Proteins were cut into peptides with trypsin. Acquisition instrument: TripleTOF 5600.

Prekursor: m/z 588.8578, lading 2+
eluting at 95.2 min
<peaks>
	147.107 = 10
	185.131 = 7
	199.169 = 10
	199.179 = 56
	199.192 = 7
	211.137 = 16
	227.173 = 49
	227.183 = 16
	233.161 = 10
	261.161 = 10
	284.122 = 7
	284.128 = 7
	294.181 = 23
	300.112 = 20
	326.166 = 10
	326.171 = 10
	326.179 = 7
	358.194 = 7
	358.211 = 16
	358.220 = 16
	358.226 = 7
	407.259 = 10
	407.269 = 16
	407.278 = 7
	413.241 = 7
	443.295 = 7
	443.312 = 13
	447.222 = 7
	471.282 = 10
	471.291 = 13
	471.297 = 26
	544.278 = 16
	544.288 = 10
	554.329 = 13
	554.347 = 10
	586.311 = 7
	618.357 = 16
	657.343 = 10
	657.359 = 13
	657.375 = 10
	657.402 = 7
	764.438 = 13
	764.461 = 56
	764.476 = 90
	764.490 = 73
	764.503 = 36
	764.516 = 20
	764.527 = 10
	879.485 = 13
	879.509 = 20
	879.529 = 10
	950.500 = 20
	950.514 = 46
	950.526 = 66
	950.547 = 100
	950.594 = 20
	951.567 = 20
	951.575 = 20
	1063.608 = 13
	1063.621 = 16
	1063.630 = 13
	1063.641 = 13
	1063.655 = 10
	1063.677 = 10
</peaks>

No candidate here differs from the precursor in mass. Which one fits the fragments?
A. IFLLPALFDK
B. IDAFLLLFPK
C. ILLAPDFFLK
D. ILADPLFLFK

Select D (ILADPLFLFK). Matching b and y ions: 2 for A, 2 for B, 5 for C and 9 for D.

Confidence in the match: 99%
Annotated peaks: 199.179 = a2, 227.173 = b2, 294.181 = y2, 326.171 = DPL internal, 358.211 = PLF internal, 407.269 = y3, 413.241 = b4, 471.297 = PLFL internal, 554.329 = y4, 764.476 = y6, 879.509 = y7, 950.526 = y8, 1063.621 = y9